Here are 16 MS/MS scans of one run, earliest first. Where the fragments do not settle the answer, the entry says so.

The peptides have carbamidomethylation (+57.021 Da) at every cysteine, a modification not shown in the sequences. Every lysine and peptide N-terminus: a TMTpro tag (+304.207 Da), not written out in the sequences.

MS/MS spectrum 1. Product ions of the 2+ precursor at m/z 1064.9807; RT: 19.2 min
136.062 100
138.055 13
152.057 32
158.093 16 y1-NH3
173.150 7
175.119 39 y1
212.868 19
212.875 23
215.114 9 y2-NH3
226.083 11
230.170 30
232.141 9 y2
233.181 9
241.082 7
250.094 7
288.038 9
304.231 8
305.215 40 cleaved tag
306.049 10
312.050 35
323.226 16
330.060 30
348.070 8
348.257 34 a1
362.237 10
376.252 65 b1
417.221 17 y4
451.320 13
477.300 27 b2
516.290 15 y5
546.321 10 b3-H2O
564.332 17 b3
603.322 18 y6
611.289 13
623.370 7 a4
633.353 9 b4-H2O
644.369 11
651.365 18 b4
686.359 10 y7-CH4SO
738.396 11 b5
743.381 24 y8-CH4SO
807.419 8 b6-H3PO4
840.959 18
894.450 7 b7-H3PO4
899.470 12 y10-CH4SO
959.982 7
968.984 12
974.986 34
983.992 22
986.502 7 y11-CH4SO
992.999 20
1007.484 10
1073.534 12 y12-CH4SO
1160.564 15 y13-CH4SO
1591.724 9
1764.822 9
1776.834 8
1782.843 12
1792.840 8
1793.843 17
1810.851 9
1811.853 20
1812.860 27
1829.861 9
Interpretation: ATSSSS(+79.97)SSSGVGM(+15.99)SVGQGR
Confidence: 35%
Alternatives: ATSSSSS(+79.97)SSGVGM(+15.99)SVGQGR [30%]; ATSSSSSS(+79.97)SGVGM(+15.99)SVGQGR [15%]; ATSSSSSSS(+79.97)GVGM(+15.99)SVGQGR [15%]
From protein: Lamin-B2 (Lmnb2, P21619); Protein positions: 395-413; Measured neutral mass: 2127.947 Da

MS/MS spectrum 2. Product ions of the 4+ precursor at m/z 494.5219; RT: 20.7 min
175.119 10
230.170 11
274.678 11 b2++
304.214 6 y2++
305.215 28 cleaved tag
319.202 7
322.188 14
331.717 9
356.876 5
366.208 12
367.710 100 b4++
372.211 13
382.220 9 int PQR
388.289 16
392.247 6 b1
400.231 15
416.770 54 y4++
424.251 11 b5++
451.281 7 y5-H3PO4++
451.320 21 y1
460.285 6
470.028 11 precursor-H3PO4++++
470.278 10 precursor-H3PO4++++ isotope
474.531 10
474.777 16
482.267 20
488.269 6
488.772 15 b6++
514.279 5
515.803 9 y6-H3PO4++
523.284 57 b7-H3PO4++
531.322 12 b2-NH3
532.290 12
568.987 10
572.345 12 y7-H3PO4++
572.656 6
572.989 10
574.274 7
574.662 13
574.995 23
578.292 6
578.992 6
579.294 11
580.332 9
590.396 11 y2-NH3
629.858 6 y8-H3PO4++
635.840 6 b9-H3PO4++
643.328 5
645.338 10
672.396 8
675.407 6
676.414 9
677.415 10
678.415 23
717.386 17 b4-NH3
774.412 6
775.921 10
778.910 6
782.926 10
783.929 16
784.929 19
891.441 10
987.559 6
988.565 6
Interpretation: SRADLES(+79.97)PQRK
Confidence: 99%
Mass error: +2.0 ppm; Bond coverage: 8 of 10; From protein: Krueppel-like factor 13 (Klf13, Q9JJZ6); Protein positions: 157-167; Measured neutral mass: 1974.058 Da

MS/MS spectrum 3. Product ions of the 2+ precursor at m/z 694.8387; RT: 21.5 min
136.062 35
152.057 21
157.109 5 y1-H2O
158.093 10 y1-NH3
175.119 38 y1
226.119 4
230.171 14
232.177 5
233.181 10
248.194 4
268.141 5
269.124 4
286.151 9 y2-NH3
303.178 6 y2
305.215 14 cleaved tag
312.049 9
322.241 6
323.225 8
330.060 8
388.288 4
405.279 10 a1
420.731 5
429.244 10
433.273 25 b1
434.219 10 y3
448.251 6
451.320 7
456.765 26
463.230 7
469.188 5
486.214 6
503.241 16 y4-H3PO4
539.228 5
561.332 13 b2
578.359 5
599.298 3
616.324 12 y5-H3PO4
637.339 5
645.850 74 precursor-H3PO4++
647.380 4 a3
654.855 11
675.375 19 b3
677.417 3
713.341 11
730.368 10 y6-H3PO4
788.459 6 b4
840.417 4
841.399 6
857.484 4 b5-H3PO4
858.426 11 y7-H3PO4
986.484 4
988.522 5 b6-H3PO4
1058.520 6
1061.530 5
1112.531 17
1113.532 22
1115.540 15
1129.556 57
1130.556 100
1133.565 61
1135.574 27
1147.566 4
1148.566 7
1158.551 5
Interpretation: QQNIS(+79.97)MQR
Confidence: 99%
Mass error: +1.8 ppm; Bond coverage: 7 of 7; From protein: Pericentriolar material 1 protein (Pcm1, Q9R0L6); Protein positions: 970-977; Measured neutral mass: 1387.663 Da

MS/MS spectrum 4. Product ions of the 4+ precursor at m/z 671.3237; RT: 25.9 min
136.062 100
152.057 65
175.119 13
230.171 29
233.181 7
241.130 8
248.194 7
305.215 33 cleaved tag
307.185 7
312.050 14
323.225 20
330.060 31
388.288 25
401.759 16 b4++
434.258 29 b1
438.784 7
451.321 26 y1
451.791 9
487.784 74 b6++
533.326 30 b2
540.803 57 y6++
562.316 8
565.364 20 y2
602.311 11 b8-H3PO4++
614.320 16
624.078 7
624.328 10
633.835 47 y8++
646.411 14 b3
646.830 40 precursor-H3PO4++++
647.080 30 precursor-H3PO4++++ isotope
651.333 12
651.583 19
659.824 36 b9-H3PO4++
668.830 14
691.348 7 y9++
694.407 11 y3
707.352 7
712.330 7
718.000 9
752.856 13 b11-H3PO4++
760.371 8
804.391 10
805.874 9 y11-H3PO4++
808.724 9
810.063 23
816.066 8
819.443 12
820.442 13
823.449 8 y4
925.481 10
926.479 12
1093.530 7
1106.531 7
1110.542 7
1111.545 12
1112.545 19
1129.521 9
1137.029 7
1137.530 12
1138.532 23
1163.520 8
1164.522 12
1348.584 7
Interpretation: EVIRGDCS(+79.97)DGETREENK
Confidence: 99%
Mass error: +1.6 ppm; Bond coverage: 12 of 16; From protein: Zinc finger protein 655 (Znf655, Q9CZP3); Protein positions: 73-89; Measured neutral mass: 2681.266 Da

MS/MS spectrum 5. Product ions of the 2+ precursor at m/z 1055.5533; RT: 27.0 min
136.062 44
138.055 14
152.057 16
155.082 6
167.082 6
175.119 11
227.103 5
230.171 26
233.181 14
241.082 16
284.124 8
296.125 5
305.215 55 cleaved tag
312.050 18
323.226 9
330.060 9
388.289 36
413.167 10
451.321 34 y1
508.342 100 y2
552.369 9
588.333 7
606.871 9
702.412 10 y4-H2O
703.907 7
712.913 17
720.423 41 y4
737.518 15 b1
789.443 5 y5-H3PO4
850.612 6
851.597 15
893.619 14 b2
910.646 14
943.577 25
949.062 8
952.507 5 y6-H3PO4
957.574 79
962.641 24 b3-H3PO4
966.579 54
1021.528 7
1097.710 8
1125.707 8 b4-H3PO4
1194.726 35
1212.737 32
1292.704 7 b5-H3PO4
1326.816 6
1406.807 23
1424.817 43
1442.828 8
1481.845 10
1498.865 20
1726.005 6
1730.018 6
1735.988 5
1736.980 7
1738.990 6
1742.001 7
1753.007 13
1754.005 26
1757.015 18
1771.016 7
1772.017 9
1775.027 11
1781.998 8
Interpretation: KRS(+79.97)YS(+79.97)PDGK
Confidence: 99%
Mass error: +3.7 ppm; Bond coverage: 5 of 8; Measured neutral mass: 2109.092 Da

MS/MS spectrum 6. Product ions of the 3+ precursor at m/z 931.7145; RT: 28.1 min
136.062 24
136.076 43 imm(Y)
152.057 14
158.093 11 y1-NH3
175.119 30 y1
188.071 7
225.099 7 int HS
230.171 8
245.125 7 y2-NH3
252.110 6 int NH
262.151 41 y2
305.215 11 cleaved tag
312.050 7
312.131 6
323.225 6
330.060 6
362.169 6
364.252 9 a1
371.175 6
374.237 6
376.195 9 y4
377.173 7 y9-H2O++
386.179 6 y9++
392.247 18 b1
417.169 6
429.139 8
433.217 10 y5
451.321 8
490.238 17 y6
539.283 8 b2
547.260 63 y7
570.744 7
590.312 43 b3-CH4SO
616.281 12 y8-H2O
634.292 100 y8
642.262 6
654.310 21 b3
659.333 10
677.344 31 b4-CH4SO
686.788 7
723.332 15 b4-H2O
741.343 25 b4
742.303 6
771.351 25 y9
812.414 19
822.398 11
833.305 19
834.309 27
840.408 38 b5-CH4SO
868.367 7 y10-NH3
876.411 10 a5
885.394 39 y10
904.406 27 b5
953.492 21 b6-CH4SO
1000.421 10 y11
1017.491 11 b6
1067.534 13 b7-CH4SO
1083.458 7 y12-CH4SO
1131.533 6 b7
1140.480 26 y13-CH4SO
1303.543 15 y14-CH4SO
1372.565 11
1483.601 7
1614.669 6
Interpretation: SM(+15.99)DSYLNQS(+79.97)YGM(+15.99)DNHSGGGGGSR
Confidence: 80%
Alternatives: SM(+15.99)DSYLNQSY(+79.97)GM(+15.99)DNHSGGGGGSR [15%]
Measured neutral mass: 2792.122 Da

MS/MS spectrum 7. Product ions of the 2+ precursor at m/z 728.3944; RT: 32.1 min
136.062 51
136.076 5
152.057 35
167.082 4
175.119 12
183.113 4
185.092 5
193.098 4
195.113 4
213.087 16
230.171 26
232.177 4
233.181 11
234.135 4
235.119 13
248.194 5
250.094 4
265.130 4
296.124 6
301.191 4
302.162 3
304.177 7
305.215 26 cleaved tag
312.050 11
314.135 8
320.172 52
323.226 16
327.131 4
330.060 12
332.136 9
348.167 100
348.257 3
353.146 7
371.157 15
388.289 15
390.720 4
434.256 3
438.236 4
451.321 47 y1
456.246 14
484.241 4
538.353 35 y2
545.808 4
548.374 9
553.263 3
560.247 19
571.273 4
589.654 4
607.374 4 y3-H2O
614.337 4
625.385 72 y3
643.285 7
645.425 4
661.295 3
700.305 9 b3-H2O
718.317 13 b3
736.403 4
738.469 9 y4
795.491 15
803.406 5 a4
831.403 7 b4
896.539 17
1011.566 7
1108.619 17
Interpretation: T(+79.97)MTISSK
Confidence: 90%
Mass error: +2.8 ppm; Bond coverage: 4 of 6; From protein: Semaphorin-3F (Sema3f, O88632); Protein positions: 522-528; Measured neutral mass: 1454.774 Da

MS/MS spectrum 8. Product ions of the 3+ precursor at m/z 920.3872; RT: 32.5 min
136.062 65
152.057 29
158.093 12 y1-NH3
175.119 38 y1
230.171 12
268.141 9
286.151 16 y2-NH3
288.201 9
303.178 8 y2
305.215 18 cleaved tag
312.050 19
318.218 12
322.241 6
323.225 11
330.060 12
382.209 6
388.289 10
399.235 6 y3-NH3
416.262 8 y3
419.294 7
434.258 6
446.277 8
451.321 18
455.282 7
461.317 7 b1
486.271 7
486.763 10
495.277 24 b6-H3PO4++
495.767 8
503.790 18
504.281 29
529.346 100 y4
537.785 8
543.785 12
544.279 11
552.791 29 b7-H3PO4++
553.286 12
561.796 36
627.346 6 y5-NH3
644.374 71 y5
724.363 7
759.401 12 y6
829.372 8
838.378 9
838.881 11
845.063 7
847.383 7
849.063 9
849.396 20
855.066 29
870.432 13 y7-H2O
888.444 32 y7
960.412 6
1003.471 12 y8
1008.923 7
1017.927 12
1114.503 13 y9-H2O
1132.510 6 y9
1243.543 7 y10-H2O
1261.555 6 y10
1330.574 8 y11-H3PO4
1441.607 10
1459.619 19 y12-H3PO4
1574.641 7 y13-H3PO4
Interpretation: RRTSS(+79.97)DDES(+79.97)EEDEDDLLQR
Confidence: 60%
Alternatives: RRTS(+79.97)SDDES(+79.97)EEDEDDLLQR [25%]; RRT(+79.97)SSDDES(+79.97)EEDEDDLLQR [15%]
From protein: U3 small nucleolar RNA-associated protein 18 homolog (Utp18, Q5SSI6); Protein positions: 198-216; Measured neutral mass: 2758.140 Da

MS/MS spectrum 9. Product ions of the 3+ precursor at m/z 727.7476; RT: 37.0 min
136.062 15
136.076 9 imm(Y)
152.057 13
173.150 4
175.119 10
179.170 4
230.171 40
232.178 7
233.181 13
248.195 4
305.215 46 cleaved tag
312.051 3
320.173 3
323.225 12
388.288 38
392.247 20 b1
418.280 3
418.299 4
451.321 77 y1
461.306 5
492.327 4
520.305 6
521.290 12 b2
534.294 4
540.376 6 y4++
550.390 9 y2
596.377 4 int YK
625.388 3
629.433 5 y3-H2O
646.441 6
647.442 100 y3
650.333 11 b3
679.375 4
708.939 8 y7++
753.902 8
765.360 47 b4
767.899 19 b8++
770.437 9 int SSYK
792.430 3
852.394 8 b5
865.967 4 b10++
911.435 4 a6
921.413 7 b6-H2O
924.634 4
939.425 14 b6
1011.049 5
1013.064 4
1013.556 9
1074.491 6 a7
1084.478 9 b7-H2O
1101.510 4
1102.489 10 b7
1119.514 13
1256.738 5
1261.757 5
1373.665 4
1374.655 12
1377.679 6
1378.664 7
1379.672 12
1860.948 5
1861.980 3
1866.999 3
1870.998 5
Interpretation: SEEDSSYKPVK
Confidence: 99%
Mass error: +2.9 ppm; Bond coverage: 10 of 10; From protein: Nipped-B-like protein (Nipbl, Q6KCD5); Protein positions: 1952-1962; Measured neutral mass: 2180.221 Da

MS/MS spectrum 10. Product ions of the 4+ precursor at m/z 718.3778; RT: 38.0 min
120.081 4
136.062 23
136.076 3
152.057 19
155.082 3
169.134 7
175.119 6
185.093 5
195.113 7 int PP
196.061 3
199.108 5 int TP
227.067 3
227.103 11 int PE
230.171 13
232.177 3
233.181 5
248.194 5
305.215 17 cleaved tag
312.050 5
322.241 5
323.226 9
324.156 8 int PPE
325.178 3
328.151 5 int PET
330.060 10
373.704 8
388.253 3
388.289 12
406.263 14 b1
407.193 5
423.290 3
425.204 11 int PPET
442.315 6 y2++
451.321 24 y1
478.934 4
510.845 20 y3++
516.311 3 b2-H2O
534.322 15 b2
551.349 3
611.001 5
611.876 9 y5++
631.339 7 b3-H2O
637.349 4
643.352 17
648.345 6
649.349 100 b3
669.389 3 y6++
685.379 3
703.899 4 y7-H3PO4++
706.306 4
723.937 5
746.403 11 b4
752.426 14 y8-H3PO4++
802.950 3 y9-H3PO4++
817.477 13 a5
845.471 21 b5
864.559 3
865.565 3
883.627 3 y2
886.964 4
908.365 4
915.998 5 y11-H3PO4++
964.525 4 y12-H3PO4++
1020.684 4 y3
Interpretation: TQDPVPPETPS(+79.97)DSDHKK
Confidence: 95%
Mass error: +4.9 ppm; Bond coverage: 10 of 16; From protein: Mediator of RNA polymerase II transcription subunit 19 (Med19, Q8C1S0); Protein positions: 184-200; Measured neutral mass: 2869.482 Da

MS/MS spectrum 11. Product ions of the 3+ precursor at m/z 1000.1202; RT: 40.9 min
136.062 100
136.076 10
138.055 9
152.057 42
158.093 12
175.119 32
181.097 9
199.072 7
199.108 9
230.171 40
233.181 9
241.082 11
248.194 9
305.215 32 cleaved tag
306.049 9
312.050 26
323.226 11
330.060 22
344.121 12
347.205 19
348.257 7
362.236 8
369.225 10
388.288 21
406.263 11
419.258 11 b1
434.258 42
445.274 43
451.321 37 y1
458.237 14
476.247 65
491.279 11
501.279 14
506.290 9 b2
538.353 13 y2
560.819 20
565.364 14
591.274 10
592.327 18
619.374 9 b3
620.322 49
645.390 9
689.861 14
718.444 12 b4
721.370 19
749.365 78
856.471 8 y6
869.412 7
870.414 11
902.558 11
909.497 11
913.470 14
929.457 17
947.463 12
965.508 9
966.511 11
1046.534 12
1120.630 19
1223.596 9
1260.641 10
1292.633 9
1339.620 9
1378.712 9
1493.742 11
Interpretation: NSLVT(+79.97)GGEDDRM(+15.99)SVNS(+79.97)GSSSSK
Confidence: 35%
Alternatives: NSLVTGGEDDRM(+15.99)S(+79.97)VNS(+79.97)GSSSSK [20%]; NSLVT(+79.97)GGEDDRM(+15.99)S(+79.97)VNSGSSSSK [15%]
Measured neutral mass: 2997.339 Da

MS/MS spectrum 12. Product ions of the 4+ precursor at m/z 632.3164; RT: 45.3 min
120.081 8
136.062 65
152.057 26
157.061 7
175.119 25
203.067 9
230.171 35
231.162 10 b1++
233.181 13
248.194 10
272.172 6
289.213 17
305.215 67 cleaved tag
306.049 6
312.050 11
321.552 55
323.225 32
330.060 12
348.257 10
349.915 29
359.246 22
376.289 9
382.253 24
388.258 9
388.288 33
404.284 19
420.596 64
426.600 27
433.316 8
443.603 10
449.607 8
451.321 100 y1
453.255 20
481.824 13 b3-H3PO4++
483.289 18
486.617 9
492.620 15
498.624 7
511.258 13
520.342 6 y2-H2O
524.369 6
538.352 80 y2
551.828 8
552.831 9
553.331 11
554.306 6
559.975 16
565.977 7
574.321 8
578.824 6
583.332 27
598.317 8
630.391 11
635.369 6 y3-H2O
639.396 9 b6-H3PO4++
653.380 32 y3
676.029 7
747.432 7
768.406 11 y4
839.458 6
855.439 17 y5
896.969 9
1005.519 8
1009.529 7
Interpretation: RKS(+79.97)LSDS(+79.97)ESDDSK
Confidence: 50%
Alternatives: RKS(+79.97)LSDSES(+79.97)DDSK [35%]; RKS(+79.97)LS(+79.97)DSESDDSK [5%]
From protein: Chromobox protein homolog 3 (Cbx3, P23198); Protein positions: 91-103; Measured neutral mass: 2525.236 Da

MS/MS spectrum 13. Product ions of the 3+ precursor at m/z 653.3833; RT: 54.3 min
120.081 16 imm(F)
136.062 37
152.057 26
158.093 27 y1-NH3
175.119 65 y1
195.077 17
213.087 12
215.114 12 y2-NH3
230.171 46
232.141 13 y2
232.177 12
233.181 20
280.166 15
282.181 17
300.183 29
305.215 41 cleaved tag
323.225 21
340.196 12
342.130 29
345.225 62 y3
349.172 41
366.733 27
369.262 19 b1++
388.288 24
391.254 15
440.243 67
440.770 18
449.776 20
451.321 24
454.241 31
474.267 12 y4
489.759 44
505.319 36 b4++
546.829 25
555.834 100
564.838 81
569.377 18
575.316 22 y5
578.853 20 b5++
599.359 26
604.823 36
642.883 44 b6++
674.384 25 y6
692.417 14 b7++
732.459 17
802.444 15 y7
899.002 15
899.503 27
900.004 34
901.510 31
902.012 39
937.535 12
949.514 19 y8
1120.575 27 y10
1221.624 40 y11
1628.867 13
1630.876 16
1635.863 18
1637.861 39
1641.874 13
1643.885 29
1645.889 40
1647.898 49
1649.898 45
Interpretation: KTGNFQVTELGR
Confidence: 99%
Mass error: +2.0 ppm; Bond coverage: 10 of 11; From protein: U5 small nuclear ribonucleoprotein 200 kDa helicase (Snrnp200, Q6P4T2); Protein positions: 975-986; Measured neutral mass: 1957.128 Da

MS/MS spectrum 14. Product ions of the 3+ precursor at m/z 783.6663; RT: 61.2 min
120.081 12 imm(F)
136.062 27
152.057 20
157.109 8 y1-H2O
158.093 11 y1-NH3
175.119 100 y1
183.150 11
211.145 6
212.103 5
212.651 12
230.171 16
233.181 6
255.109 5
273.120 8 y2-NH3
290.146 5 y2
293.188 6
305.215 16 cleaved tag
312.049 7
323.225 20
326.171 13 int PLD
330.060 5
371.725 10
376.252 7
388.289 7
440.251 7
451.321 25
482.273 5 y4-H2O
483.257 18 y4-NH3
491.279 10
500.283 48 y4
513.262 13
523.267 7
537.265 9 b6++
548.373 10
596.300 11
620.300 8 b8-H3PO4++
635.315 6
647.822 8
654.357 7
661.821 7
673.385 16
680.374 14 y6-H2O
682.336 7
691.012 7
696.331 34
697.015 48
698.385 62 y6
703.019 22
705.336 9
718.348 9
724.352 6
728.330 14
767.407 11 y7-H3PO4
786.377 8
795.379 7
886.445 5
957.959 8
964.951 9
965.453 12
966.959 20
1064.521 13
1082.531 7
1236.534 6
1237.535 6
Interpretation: MSCFSRPS(+79.97)M(+15.99)S(+79.97)PTPLDR
Confidence: 65%
Alternatives: MS(+79.97)CFSRPSM(+15.99)S(+79.97)PTPLDR [10%]; MSCFS(+79.97)RPSM(+15.99)S(+79.97)PTPLDR [5%]
From protein: Serine/arginine repetitive matrix protein 2 (Srrm2, Q8BTI8); Protein positions: 2066-2081; Measured neutral mass: 2347.977 Da

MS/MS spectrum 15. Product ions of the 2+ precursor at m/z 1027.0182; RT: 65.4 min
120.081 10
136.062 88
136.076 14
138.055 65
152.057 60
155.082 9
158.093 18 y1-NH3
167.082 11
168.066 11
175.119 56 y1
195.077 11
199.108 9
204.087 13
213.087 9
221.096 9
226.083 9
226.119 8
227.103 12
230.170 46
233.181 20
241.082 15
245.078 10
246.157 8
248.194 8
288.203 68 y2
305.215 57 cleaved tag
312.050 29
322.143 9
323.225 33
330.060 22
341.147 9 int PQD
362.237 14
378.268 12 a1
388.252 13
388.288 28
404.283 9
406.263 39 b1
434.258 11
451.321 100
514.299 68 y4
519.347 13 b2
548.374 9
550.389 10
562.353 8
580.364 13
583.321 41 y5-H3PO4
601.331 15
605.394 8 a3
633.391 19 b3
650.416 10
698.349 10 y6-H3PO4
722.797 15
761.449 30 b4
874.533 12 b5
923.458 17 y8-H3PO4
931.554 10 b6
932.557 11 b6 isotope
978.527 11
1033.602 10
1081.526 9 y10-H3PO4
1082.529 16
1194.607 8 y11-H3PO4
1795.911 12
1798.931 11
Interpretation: TLNQLGTPQDS(+79.97)PELR
Confidence: 95%
Alternatives: TLNQLGT(+79.97)PQDSPELR [5%]
Mass error: +0.2 ppm; Bond coverage: 9 of 14; From protein: Syntaxin-7 (Stx7, O70439); Protein positions: 35-49; Measured neutral mass: 2052.022 Da

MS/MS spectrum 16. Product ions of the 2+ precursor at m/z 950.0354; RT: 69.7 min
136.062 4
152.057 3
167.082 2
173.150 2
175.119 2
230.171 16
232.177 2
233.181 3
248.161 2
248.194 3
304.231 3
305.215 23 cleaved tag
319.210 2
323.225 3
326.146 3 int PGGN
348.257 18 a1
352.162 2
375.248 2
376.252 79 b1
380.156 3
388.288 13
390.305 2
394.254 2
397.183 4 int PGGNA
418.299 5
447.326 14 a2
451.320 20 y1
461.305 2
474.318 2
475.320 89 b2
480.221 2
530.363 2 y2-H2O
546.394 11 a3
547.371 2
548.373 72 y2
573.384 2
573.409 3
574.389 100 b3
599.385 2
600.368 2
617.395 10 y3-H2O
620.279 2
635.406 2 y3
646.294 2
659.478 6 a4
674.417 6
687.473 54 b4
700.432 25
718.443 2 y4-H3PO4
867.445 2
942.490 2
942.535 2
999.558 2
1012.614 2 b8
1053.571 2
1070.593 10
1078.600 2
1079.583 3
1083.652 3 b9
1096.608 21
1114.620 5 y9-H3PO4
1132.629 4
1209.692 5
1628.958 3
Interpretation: AVVLPGGNAT(+79.97)SPK
Confidence: 60%
Alternatives: AVVLPGGNATS(+79.97)PK [40%]
From protein: Zinc finger protein 687 (Znf687, Q9D2D7); Protein positions: 423-435; Measured neutral mass: 1898.056 Da

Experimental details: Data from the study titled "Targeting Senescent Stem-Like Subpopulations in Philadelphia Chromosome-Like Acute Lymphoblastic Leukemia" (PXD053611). Sample source (organism): Mus musculus. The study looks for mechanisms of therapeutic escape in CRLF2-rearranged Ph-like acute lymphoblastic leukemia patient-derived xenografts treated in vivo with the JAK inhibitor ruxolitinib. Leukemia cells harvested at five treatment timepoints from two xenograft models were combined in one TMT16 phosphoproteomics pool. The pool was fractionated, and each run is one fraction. The digest was prepared with trypsin. For these measurements the instrument was Q Exactive HF and fragmentation was done by HCD.